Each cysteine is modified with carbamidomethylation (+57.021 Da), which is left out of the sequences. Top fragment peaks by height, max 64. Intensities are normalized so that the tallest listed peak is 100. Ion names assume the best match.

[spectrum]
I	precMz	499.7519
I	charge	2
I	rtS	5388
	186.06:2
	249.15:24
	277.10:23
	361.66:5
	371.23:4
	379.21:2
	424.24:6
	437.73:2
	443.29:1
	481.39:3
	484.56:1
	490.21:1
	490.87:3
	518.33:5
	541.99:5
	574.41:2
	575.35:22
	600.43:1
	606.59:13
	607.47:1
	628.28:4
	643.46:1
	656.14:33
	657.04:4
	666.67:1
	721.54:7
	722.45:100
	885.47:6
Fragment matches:
y3: 371.23
y4: 518.33
y5: 575.35
y6: 722.45
y6 2+: 361.66
y7: 885.47
b2: 277.10
b3: 424.24
b4: 481.39
b5: 628.28
a2: 249.15
prec-H2O 2+: 490.87
Candidate: IYFGFADR(+10)
Estimated probability: 99%
Also possible: none found
Chemical formula: C42[13C]6H65N7[15N]4O12; Theoretical neutral mass: 997.4897 Da; Error: -0.4 ppm; Protein: Signal transduction protein TRAP (traP, Q7A2Q4); Location: 116-123; Residues whose order the peaks leave open: A6-R8

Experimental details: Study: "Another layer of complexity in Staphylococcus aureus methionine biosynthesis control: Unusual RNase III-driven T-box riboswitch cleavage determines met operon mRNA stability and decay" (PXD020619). The material is from Staphylococcus aureus subsp. aureus str. Newman. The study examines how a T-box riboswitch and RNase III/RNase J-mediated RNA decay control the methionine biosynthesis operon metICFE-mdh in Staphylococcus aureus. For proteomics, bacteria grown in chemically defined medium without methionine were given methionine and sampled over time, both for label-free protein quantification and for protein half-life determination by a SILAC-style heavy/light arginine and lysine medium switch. The proteins underwent trypsin digestion. Fragmented by CID. Fragment masses are of low resolution, good to about 0.5 m/z.